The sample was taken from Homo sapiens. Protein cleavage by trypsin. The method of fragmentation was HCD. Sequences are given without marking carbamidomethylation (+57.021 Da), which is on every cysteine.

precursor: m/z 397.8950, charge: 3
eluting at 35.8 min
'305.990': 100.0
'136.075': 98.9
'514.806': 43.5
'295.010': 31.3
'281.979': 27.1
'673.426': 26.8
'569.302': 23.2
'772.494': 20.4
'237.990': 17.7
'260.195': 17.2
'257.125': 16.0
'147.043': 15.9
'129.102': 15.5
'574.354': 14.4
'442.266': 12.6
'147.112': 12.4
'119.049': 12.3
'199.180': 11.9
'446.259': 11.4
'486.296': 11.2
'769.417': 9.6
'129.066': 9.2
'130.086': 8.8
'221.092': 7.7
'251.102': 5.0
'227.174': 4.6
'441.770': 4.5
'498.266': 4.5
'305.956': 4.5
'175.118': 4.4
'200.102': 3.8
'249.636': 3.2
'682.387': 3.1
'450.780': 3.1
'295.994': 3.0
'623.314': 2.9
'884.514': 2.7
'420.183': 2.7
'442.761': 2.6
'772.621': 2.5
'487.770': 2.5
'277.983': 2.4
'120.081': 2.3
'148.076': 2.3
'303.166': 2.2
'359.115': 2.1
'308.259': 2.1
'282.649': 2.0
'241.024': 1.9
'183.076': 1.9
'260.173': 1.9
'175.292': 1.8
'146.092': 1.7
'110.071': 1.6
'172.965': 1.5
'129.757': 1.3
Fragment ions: 129.066 = internal-GA | 129.102 = y(1)-H2O | 130.086 = y(1)-NH3 | 136.075 = imm(Y) | 147.112 = y(1) | 200.102 = internal-AQ | 221.092 = b(2) | 257.125 = internal-GAQ | 260.195 = y(2) | 420.183 = b(4) | 441.770 = y(8)-H2O²⁺ | 442.266 = y(8)-NH3²⁺ | 446.259 = y(4) | 450.780 = y(8)²⁺ | 486.296 = y(9)²⁺ | 514.806 = y(10)²⁺ | 574.354 = y(5) | 673.426 = y(6) | 772.494 = y(7)
What it could be:
- YGAQVVKGELK | almost certain, 99%
Monoisotopic mass: 1190.6659 Da
Cleavages seen: 9 of 10
Protein match: BTB/POZ domain-containing protein 9 (BTBD9, Q96Q07)
Protein's organism: Homo sapiens
Neutral mass: 1190.663 Da
Order taken from the database: G8-E9